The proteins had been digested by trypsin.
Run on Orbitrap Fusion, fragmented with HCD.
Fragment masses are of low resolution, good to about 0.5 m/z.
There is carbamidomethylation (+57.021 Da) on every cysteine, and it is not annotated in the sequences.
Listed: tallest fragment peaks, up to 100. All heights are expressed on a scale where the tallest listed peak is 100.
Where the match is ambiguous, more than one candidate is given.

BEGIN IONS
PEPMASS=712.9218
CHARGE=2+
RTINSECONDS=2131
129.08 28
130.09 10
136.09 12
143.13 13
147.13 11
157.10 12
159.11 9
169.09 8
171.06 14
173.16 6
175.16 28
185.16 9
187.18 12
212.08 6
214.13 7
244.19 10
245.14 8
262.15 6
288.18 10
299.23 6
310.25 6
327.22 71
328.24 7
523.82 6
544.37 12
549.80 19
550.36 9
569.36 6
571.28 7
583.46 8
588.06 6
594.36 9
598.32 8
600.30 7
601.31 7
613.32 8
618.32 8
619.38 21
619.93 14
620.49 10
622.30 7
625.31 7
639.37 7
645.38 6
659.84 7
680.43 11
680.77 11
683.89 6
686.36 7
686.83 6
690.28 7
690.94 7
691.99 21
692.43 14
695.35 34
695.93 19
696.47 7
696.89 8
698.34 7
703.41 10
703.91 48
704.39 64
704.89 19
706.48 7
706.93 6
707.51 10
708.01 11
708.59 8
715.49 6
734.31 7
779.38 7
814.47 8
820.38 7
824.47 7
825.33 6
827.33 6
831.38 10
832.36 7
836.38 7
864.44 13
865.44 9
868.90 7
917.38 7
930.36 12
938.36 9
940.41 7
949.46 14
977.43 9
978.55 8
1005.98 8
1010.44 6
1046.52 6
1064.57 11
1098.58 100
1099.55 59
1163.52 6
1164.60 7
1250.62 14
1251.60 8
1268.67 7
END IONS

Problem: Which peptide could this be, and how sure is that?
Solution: GIRPAVNVGLSVSR
Confidence in the match: 99%

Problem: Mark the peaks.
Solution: [(175.16, "y1"), (262.15, "y2"), (618.32, "y6"), (831.38, "y8"), (930.36, "y9"), (1098.58, "y11"), (549.80, "y11^2+"), (171.06, "b2"), (327.22, "b3"), (594.36, "b6"), (864.44, "b9"), (977.43, "b10"), (1064.57, "b11"), (1163.52, "b12"), (1250.62, "b13"), (157.10, "y1-H2O"), (244.19, "y2-H2O"), (600.30, "y6-H2O"), (601.31, "y6-NH3"), (814.47, "y8-NH3"), (310.25, "b3-NH3"), (690.28, "b7-H2O"), (1046.52, "b11-H2O"), (143.13, "a2"), (299.23, "a3"), (703.91, "p-H2O^2+"), (832.36, "y8 isotope"), (865.44, "b9 isotope"), (1099.55, "y11 isotope"), (1251.60, "b13 isotope")]

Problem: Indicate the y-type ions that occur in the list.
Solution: y1, y2, y6, y8, y9 and y11.

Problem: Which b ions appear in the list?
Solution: b2, b3, b6, b9, b10, b11, b12 and b13.